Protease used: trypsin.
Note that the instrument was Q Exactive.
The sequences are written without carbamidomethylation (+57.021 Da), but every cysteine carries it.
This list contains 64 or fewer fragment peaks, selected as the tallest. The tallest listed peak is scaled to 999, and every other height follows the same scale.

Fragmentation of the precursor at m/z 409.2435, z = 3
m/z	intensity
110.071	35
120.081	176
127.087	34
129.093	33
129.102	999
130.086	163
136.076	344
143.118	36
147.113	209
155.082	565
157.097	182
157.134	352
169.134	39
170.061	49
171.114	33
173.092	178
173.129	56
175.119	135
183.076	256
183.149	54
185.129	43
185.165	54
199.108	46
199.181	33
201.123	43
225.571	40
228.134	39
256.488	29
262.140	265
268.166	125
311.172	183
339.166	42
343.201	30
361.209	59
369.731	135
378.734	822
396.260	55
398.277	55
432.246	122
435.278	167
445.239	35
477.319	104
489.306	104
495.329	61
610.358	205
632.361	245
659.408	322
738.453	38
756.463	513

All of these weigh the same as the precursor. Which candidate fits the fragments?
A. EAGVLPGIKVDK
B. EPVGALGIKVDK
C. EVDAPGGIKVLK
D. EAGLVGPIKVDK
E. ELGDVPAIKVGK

Final answer: A, EAGVLPGIKVDK.

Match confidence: 99%
Fragment assignments:
mz,ion
129.102,y1-H2O
378.734,y7(2+)
155.082,int. PG
756.463,y7
659.408,y6
262.140,y2
183.076,b2-H2O
147.113,y1
610.358,int. PGIKVD
157.097,int. GV
173.092,a2
435.278,y8(2+)
130.086,y1-NH3
369.731,y7-H2O(2+)
268.166,int. LPG
489.306,y4
495.329,int. PGIKV
361.209,y3
396.260,int. PGIK
398.277,int. GIKV
339.166,b4-H2O
228.134,int. AGV
738.453,y7-H2O
143.118,int. GI-CO
127.087,int. PG-CO
171.114,int. GI
343.201,y3-H2O